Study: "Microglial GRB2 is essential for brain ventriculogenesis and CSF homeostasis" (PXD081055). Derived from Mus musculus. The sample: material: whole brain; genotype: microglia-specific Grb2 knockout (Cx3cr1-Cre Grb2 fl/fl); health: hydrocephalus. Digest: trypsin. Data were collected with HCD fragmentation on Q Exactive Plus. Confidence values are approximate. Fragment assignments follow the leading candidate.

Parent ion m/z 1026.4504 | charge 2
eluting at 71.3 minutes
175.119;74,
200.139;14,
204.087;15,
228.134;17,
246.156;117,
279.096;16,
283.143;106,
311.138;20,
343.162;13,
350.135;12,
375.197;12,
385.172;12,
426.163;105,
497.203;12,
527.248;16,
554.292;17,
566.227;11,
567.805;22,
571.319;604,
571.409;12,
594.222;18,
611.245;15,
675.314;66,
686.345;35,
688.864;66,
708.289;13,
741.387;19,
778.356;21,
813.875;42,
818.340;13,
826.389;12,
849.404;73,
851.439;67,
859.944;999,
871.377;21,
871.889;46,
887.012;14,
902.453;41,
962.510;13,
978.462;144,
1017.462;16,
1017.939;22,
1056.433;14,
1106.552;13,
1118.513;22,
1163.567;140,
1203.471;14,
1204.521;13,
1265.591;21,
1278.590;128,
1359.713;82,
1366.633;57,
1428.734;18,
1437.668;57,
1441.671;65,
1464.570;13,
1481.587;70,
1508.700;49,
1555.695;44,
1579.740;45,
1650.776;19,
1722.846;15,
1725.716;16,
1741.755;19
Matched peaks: {"y1": 175.119, "y2": 246.156, "y3": 375.197, "y5": 571.319, "y6": 686.345, "y7": 849.404, "y8": 978.462, "y9": 1106.552, "y10": 1163.567, "y11": 1278.590, "y12": 1441.671, "y13": 1555.695, "y13 2+": 778.356, "y14 2+": 813.875, "y15": 1741.755, "y15 2+": 871.377, "b2": 311.138, "b3": 426.163, "b4": 497.203, "b5": 611.245, "b10": 1203.471, "b12": 1481.587, "y5-NH3": 554.292, "b5-NH3": 594.222, "b9-H2O": 1056.433, "b12-NH3": 1464.570, "a2": 283.143, "precursor-H2O 2+": 1017.462, "precursor-NH3 2+": 1017.939, "int(YD)": 279.096, "int(YDA)": 350.135}
Putative IDs:
1) FYDANYDGKEYDPVEAR [confident]
PTMs: none
Theoretical neutral mass: 2050.8908 Da
Share of listed intensity explained: 51%
Cleavages seen: 14 of 16
Protein match: Microtubule-associated protein RP/EB family member 2 (Mapre2, Q8R001)
Position in protein: 156-172
Organism: Mus musculus
Residues the ladder does not order: F1-Y2, P13-V14